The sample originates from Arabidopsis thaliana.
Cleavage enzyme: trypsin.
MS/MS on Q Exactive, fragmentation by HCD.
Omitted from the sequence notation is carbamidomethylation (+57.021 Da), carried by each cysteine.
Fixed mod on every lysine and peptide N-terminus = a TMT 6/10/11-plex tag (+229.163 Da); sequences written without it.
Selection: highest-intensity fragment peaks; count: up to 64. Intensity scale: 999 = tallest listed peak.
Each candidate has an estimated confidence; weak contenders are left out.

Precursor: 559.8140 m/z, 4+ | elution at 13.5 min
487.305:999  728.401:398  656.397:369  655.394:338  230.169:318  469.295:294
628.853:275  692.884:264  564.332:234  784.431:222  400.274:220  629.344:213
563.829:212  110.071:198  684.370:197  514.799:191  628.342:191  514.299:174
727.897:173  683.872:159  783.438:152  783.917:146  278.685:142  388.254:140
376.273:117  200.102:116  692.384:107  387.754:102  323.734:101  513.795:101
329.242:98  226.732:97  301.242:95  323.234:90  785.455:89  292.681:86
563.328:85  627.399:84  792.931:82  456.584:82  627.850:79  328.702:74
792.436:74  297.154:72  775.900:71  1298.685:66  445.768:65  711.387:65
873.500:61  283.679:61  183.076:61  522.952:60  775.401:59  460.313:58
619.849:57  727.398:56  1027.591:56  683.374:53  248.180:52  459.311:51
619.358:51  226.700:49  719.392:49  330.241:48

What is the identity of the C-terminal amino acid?
K (lysine).

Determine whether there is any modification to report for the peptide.
No.

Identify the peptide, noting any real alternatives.
1. VASPAQAQEVHDELRK (0.99)

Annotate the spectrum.
y1 376.27; y3^2+ 323.23; y4^2+ 387.75; y6^2+ 513.80; y7^2+ 563.33; y8^2+ 627.85; y10^2+ 727.40; b2 400.27; b3 487.31; b5 655.39; y9-NH3^2+ 683.37; b3-H2O 469.30; a1 301.24; a3 459.31; a5 627.40; int PAQ 297.15; immonium H 110.07; whole tag 230.17

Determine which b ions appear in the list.
b2, b3 and b5.

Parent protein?
Triosephosphate isomerase, cytosolic (CTIMC, P48491), residues 176 to 191.